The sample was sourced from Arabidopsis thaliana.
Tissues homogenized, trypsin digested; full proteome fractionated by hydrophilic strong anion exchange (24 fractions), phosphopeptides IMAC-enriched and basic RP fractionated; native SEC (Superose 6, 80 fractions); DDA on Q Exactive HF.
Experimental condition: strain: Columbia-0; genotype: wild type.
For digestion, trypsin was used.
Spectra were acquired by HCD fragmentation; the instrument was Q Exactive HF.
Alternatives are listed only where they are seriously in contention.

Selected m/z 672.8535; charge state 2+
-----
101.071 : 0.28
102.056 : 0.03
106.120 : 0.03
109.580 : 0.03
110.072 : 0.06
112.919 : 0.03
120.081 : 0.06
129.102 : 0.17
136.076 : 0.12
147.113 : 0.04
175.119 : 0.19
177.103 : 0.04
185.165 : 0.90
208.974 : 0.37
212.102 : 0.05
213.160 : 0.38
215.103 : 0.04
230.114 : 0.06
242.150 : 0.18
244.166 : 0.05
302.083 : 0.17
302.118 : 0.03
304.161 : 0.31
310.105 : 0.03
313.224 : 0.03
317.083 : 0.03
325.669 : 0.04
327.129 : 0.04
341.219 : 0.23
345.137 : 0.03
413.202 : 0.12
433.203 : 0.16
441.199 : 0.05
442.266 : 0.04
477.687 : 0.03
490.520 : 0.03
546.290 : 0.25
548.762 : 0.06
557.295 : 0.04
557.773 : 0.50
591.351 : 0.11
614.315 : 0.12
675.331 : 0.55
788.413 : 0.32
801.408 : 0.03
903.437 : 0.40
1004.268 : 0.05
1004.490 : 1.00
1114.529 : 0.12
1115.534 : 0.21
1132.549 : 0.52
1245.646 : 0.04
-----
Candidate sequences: {"VLQTDIELEER": 0.50, "VLQTDLELEER": 0.50}
These differ only by I and L, which have the same mass.
Observed mass: 1343.692 Da
What each peak is for the first candidate: 1004.490 y8 | 185.165 a2 | 675.331 y5 | 1132.549 y9 | 557.773 y9-H2O++ | 903.437 y7 | 213.160 b2 | 788.413 y6 | 304.161 y2 | 101.071 imm Q | 546.290 y4 | 341.219 b3 | 1115.534 y9-NH3 | 175.119 y1 | 242.150 int. LQ | 433.203 y3 | 1114.529 y9-H2O | 614.315 y10-H2O++ | 230.114 int. QT | 212.102 int. QT-H2O | 1245.646 y10 | 557.295 b5 | 442.266 b4 | 313.224 a3 | 102.056 imm E